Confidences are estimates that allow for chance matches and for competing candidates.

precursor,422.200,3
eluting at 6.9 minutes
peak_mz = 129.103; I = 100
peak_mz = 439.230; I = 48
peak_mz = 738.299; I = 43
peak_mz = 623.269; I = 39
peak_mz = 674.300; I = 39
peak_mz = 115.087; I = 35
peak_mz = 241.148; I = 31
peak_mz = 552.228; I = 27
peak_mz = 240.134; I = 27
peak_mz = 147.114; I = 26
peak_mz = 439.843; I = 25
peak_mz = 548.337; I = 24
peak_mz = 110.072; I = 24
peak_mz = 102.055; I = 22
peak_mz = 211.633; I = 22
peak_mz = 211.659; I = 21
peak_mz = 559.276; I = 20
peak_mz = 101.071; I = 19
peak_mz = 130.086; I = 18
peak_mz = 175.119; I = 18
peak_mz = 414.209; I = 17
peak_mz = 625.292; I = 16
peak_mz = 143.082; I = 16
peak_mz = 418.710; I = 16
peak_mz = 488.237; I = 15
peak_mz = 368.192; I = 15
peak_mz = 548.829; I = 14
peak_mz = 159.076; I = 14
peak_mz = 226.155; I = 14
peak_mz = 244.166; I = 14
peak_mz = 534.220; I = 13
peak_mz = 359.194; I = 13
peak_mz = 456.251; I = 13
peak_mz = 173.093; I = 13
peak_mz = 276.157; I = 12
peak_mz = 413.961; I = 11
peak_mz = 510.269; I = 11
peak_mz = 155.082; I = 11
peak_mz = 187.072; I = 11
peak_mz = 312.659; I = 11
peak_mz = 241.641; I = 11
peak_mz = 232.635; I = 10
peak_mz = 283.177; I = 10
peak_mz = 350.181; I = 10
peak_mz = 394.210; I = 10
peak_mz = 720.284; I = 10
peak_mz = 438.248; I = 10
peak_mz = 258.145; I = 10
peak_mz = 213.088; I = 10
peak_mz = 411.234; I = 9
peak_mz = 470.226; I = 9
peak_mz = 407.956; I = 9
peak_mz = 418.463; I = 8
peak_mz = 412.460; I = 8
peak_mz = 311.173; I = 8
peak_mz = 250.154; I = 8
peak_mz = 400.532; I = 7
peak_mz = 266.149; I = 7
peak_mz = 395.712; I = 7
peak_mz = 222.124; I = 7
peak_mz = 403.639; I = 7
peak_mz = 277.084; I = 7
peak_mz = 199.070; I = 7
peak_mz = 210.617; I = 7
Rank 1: QKQAADAEM(ox)EK [secure, 99%]
Formula: C50H85N15O21S | Theoretical neutral mass: 1263.5765 Da | Explained intensity: 52% | Cleavages seen: 6 of 10 | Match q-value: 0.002 | Protein match: Plectin (PLEC, Q15149) | Species: Homo sapiens
Ion assignments:
peak_mz = 129.103; I = 100; id = y1-H2O
peak_mz = 439.230; I = 48; id = b4-NH3
peak_mz = 738.299; I = 43; id = y6
peak_mz = 623.269; I = 39; id = y5
peak_mz = 674.300; I = 39; id = y6-CH4SO
peak_mz = 115.087; I = 35; id = ?
peak_mz = 241.148; I = 31; id = ?
peak_mz = 552.228; I = 27; id = y4
peak_mz = 240.134; I = 27; id = b2-NH3
peak_mz = 147.114; I = 26; id = y1
peak_mz = 439.843; I = 25; id = ?
peak_mz = 548.337; I = 24; id = ?
peak_mz = 110.072; I = 24; id = ?
peak_mz = 102.055; I = 22; id = immonium E
peak_mz = 211.633; I = 22; id = ?
peak_mz = 211.659; I = 21; id = ?
peak_mz = 559.276; I = 20; id = y5-CH4SO
peak_mz = 101.071; I = 19; id = a1
peak_mz = 130.086; I = 18; id = y1-NH3
peak_mz = 175.119; I = 18; id = ?
peak_mz = 414.209; I = 17; id = ?
peak_mz = 625.292; I = 16; id = b6-NH3
peak_mz = 143.082; I = 16; id = ?
peak_mz = 418.710; I = 16; id = ?
peak_mz = 488.237; I = 15; id = y4-CH4SO
peak_mz = 368.192; I = 15; id = b3-NH3
peak_mz = 548.829; I = 14; id = ?
peak_mz = 159.076; I = 14; id = ?
peak_mz = 226.155; I = 14; id = ?
peak_mz = 244.166; I = 14; id = ?
peak_mz = 534.220; I = 13; id = y4-H2O
peak_mz = 359.194; I = 13; id = y3-CH4SO
peak_mz = 456.251; I = 13; id = b4
peak_mz = 173.093; I = 13; id = ?
peak_mz = 276.157; I = 12; id = y2
peak_mz = 413.961; I = 11; id = ?
peak_mz = 510.269; I = 11; id = b5-NH3
peak_mz = 155.082; I = 11; id = ?
peak_mz = 187.072; I = 11; id = ?
peak_mz = 312.659; I = 11; id = b6-H2O++
peak_mz = 241.641; I = 11; id = ?
peak_mz = 232.635; I = 10; id = ?
peak_mz = 283.177; I = 10; id = ?
peak_mz = 350.181; I = 10; id = ?
peak_mz = 394.210; I = 10; id = ?
peak_mz = 720.284; I = 10; id = y6-H2O
peak_mz = 438.248; I = 10; id = b4-H2O
peak_mz = 258.145; I = 10; id = y2-H2O
peak_mz = 213.088; I = 10; id = ?
peak_mz = 411.234; I = 9; id = ?
peak_mz = 470.226; I = 9; id = ?
peak_mz = 407.956; I = 9; id = ?
peak_mz = 418.463; I = 8; id = ?
peak_mz = 412.460; I = 8; id = ?
peak_mz = 311.173; I = 8; id = ?
peak_mz = 250.154; I = 8; id = ?
peak_mz = 400.532; I = 7; id = ?
peak_mz = 266.149; I = 7; id = ?
peak_mz = 395.712; I = 7; id = ?
peak_mz = 222.124; I = 7; id = ?
peak_mz = 403.639; I = 7; id = ?
peak_mz = 277.084; I = 7; id = ?
peak_mz = 199.070; I = 7; id = ?
peak_mz = 210.617; I = 7; id = ?

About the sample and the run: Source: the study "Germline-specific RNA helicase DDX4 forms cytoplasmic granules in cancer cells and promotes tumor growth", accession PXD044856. Sample from Homo sapiens. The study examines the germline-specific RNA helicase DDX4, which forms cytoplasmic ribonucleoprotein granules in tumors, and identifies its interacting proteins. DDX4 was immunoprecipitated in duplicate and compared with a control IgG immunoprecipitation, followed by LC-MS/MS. Recorded for this sample: treatment: anti-DDX4 immunoprecipitation; extract: immunoprecipitate. The protease here was trypsin. Instrument and fragmentation method: LTQ Orbitrap Elite, HCD.